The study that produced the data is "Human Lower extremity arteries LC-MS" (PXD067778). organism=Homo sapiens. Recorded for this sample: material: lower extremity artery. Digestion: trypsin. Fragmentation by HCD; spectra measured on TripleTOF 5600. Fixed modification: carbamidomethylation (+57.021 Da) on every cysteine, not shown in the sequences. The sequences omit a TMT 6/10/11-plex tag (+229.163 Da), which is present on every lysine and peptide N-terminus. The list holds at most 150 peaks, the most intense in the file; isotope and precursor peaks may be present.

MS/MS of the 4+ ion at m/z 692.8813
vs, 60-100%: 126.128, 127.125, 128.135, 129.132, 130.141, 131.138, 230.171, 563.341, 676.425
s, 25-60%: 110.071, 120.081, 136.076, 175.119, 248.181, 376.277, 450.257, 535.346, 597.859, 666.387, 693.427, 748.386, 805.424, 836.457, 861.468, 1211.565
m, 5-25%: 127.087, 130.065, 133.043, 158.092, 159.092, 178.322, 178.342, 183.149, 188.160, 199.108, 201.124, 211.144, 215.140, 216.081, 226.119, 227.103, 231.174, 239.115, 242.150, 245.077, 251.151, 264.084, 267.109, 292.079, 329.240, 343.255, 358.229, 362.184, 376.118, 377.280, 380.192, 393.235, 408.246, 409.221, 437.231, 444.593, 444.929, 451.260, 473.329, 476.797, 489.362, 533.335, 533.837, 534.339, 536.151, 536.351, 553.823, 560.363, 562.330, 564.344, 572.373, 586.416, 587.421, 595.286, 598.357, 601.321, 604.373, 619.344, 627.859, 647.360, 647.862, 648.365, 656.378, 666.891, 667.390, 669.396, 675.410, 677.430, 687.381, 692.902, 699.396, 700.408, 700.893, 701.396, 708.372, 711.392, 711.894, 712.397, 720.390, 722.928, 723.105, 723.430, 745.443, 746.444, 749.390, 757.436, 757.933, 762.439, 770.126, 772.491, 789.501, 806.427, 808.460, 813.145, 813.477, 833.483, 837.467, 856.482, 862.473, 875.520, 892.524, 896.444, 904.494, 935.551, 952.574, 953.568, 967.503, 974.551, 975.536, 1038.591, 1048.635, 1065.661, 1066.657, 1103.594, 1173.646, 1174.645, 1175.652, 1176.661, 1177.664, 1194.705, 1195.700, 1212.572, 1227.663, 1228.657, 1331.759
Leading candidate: YGIICMEDLIHEIYTVGKR (confident)
Modified residues: only the fixed ones
Formula: C119[13C]8H204N28[15N]2O34S2
Calculated monoisotopic mass: 2767.4807 Da
Precursor error: +5.6 ppm
Share of listed intensity explained: 57%
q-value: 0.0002
Source protein: Large ribosomal subunit protein uL30 (RPL7, P18124)
Location: 182-200
Species: Homo sapiens
Order taken from the database: E7-D8, Y14-K18
Peaks accounted for: H immonium 110.071; reporter ion 126.128; reporter ion 127.125; reporter ion 128.135; reporter ion 129.132; reporter ion 130.141; reporter ion 131.138; C(cam) immonium 133.043; Y immonium 136.076; y1-NH3 158.092; y1 175.119; cleaved tag 230.171; cleaved tag+i 231.174; internal-IHE-H2O 362.184; internal-MED 376.118; internal-IHE 380.192; b1 393.235; y9^3 444.593; y9^3+i 444.929; b2 450.257; b2+i 451.260; y6^2 476.797; y7^2 533.335; y7^2+i 533.837; y7^2+2i 534.339; a3 535.346; internal-CMED 536.151; a3+i 536.351; b3 563.341; b3+i 564.344; y3-NH3 572.373; y8^2 597.859; y8^2+i 598.357; y9^2 666.387; y9^2+i 666.891; y9^2+2i 667.390; b4 676.425; b4+i 677.430; y10^2 722.928; y10^2+i 723.430; y5-NH3 772.491; a5 808.460; b5 836.457; b5+i 837.467; y6-NH3 935.551; y6 952.574; b6 967.503; y7-NH3 1048.635; y7 1065.661; y7+i 1066.657; y16^2 1103.594; y8 1194.705; y8+i 1195.700; b8 1211.565; b8+i 1212.572; y9 1331.759
Probably co-isolated: QGFGELLQAVPLADSFR, 3+, precursor 693.05. Ions: y3 409.221; y5 595.286; b4 619.344; y6 708.372; b5 748.386; y7 805.424; b6 861.468; y8 904.494; b7 974.551; b9 1173.646